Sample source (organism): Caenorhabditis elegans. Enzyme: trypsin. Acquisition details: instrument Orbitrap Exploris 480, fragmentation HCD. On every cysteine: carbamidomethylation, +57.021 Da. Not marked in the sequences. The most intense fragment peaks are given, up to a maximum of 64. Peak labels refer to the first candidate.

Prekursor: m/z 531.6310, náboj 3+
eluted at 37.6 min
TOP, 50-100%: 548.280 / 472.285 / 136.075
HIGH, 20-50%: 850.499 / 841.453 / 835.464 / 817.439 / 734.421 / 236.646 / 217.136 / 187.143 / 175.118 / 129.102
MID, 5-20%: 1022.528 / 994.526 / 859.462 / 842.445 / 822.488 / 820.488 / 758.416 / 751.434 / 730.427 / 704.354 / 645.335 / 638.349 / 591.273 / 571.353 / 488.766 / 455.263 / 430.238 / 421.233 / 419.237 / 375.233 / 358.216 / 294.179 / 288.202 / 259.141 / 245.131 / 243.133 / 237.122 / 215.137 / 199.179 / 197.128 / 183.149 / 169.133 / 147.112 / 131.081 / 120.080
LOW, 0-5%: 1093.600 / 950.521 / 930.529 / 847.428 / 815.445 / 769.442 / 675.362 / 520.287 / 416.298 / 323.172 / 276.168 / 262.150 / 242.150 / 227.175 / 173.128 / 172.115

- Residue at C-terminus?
  The residue is arginine (R).

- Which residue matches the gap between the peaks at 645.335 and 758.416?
  The gap equals 113.081 and corresponds to leucine or isoleucine (L/I), which has a residue mass of 113.084.

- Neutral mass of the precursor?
  1591.871 Da, from (m/z − 1.00728) × 3.

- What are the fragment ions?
  175.12 y1 +R
276.17 y2 +T
375.23 y3 +V
472.29 y4 +P
236.65 y4^2
571.35 y5 +V
734.42 y6 +Y
835.46 y7 +T
419.24 b3 +RYV
548.28 b4 +E
645.34 b5 +P
323.17 b5^2
758.42 b6 +I
859.46 b7 +T
430.24 b7^2
1022.53 b8 +Y
259.14 y2-NH3
455.26 y4-NH3
930.53 y8-H2O
841.45 b7-H2O
421.23 b7-H2O^2
520.29 a4
994.53 a8
169.13 internal VP-CO
187.14 internal IT-CO
197.13 internal VP
215.14 internal IT
136.08 imm(Y)

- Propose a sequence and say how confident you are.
  RYVEPITYVPVTR
Conf.: 99%

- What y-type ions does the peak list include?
  y1, y2, y3, y4, y5, y6 and y7.

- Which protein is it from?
  Aspartic protease 4 (asp-4, Q21966), residues 258 to 270.

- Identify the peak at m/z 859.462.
  The peak at m/z 859.462 is the ion b7, which here means the first 7 residues (RYVEPIT), charge 1+.